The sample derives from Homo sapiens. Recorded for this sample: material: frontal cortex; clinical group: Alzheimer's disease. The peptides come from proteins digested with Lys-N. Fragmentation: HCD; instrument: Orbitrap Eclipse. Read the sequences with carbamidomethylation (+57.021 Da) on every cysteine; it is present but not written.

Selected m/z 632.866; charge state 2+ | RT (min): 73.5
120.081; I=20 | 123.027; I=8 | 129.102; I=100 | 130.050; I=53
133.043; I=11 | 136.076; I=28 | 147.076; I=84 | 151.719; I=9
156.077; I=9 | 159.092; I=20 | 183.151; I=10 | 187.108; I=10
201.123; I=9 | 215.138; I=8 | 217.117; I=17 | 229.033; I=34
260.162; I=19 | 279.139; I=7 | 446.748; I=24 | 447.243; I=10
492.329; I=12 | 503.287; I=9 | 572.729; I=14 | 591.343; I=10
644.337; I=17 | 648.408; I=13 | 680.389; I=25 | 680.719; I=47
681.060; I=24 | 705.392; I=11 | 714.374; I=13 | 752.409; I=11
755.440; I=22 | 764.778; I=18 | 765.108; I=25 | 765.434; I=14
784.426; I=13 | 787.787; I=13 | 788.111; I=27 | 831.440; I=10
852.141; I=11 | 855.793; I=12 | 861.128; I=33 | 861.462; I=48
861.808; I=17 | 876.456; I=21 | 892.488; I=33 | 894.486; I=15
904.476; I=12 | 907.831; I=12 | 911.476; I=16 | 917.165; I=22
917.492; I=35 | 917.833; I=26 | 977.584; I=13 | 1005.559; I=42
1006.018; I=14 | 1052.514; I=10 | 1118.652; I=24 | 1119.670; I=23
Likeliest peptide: KHLLGVEDLLQ
How sure: firm
Modifications: none | Calculated mass: 1263.7187 Da | Bonds covered: 5 of 10 | Measured neutral mass: 1263.717 Da | Order not shown by the fragments: K1-L4, G5-V6, E7-D8
Peak annotations:
- y1, 147.076
- y1-NH3, 130.050
- b9, 1005.559
- b8, 892.488
- b10, 1118.652
- b8 2+, 446.748
- y2, 260.162
- b6, 648.408
- b4, 492.329
- b9 2+, 503.287